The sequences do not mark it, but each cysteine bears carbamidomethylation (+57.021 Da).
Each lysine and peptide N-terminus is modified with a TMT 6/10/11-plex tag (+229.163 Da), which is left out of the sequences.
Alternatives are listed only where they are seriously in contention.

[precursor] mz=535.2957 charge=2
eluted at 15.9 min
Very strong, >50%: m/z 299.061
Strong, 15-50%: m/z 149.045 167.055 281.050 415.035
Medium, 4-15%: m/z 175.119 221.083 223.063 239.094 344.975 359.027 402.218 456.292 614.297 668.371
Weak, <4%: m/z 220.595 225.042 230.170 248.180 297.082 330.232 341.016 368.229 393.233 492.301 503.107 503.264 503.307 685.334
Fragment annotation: 175.12 is y(1); 456.29 is y(4); 668.37 is y(6); 402.22 is b(2); 614.30 is b(4); 685.33 is b(5); 368.23 is y(3)-NH3; 230.17 is cleaved tag
Top candidate: GDPDAPLR
Conf.: very strong
Mods: only the fixed ones; Calculated monoisotopic mass: 1068.5767 Da; Error: +0.2 ppm; Matched intensity: 19%; Protein's organism: Oceanidesulfovibrio marinus; Neutral mass: 1068.577 Da

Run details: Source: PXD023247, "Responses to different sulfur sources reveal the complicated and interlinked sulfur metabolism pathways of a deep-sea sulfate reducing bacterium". Derived from Oceanidesulfovibrio marinus. Digested with trypsin. The spectra come from Q Exactive Plus, and fragmentation was by HCD.